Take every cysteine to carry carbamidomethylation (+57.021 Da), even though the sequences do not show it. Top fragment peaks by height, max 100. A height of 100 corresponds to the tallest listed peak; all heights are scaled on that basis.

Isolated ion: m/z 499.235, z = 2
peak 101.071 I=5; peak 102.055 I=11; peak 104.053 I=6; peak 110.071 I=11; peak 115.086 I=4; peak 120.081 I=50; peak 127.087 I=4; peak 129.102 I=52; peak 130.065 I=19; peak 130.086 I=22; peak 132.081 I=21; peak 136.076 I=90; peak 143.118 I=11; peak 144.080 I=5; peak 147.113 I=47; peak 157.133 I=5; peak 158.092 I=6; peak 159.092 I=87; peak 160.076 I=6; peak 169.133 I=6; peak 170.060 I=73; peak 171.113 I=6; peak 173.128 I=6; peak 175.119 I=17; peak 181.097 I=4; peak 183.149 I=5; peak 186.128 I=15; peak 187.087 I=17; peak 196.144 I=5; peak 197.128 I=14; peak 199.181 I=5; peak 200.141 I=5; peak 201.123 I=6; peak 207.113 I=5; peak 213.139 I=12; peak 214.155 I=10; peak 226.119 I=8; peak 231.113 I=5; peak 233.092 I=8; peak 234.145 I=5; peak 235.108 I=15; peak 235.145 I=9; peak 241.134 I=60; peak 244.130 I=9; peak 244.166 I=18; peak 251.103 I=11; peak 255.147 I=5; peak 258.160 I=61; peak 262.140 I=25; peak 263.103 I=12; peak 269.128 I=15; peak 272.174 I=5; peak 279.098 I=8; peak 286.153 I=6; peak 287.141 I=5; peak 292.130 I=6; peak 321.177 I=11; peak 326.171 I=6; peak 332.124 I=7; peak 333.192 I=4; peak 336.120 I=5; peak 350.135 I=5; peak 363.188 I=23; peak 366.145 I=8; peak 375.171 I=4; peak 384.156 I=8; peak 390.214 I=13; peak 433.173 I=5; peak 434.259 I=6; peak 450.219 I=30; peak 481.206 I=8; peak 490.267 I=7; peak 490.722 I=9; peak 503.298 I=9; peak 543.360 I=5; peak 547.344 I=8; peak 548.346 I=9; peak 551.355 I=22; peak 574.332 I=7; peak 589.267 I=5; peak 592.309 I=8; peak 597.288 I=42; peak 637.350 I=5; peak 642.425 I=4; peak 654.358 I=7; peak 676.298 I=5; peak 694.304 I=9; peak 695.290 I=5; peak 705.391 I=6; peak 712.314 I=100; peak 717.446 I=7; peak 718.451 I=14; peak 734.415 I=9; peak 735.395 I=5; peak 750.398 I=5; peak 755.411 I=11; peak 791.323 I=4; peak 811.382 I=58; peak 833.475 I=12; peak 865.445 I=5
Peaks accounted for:
m/z 147.11: y1 +K
m/z 262.14: y2 +D
m/z 363.19: y3 +T
m/z 450.22: y4 +S
m/z 597.29: y5 +F
m/z 712.31: y6 +D
m/z 811.38: y7 +V
m/z 286.15: b2 +WV
m/z 129.10: y1-H2O
m/z 130.09: y1-NH3
m/z 244.13: y2-H2O
m/z 694.30: y6-H2O
m/z 695.29: y6-NH3
m/z 258.16: a2
m/z 490.72: precursor-NH3++
m/z 332.12: internal DFS-H2O
m/z 350.14: internal DFS
m/z 120.08: imm F
m/z 159.09: imm W
Matches:
* WVDFSTDK, confident
PTMs: none
Molecular formula: C46H64N10O15
Calculated monoisotopic mass: 996.4553 Da
Intensity explained: 43%
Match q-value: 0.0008
Order not shown by the fragments: none

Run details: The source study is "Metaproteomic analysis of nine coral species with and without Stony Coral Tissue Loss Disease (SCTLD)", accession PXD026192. Sample conditions: organism: Meandrina meandrites; material: coral nubbin (tissue with skeleton). Digested with trypsin. Spectrometer: Orbitrap Fusion Lumos.